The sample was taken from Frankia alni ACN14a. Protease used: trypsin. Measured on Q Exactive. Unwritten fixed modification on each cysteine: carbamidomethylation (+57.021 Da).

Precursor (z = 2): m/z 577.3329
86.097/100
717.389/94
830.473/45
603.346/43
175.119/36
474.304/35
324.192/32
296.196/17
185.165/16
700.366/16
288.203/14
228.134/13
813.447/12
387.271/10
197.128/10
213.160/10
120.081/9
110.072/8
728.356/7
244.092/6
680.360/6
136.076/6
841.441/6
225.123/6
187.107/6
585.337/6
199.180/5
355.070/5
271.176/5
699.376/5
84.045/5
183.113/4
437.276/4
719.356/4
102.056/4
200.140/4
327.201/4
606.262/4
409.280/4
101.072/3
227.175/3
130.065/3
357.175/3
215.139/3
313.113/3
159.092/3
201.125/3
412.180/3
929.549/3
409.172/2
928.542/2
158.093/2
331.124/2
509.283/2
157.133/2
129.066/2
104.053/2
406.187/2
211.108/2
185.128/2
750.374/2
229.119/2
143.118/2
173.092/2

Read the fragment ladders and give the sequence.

At charge 2+, a precursor m/z of 577.3329 gives a neutral mass of 1152.651 Da.

Reading the y ions from the C-terminus, with water plus a proton (19.018) as the start:
y1 175.119: +156.101 = R
y2 288.203: +113.084 = L/I
y3 387.271: +99.068 = V
y4 474.304: +87.033 = S
y5 603.346: +129.042 = E
y6 717.389: +114.043 = N
y7 830.473: +113.084 = L/I
y8 929.549: +99.076 = V
Difference between MH+ and the last y ion: 224.11 = perhaps H + S (order unknown)

b ladder as read from the N-terminus, with a proton (1.007) as the base:
b 225.123: +224.116 = residues left unassigned
b 324.192: +99.069 = V
b 437.276: +113.084 = L/I
b 680.360: +243.084 = perhaps D + Q, or E + N, or G + W (order unknown)

Partial sequence: <gap 224.116>VLNESVLR. Each L may be isoleucine.

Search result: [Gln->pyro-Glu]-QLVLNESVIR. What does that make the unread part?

[Gln->pyro-Glu]-QL accounts for the 224.116 gap (calc. 224.116).
The whole peptide comes to 1152.650 Da, against 1152.651 measured.

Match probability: 99%
Fragment matches: 84.045 a1+; 86.097 imm L/I; 101.072 imm Q; 102.056 imm E; 158.093 y1-NH3+; 175.119 y1+; 185.165 int(LV-CO); 187.107 int(SV); 197.128 a2+; 200.140 int(LN-CO); 213.160 int(LV); 225.123 b2+; 228.134 int(LN); 244.092 int(NE); 271.176 y2-NH3+; 288.203 y2+; 296.196 a3+; 313.113 int(NES-H2O); 324.192 b3+; 327.201 int(VLN); 331.124 int(NES); 357.175 int(LNE); 387.271 y3+; 409.280 a4+; 437.276 b4+; 474.304 y4+; 585.337 y5-H2O+; 603.346 y5+; 680.360 b6+; 699.376 y6-H2O+; 700.366 y6-NH3+; 717.389 y6+; 750.374 b7-NH3+; 813.447 y7-NH3+; 830.473 y7+; 929.549 y8+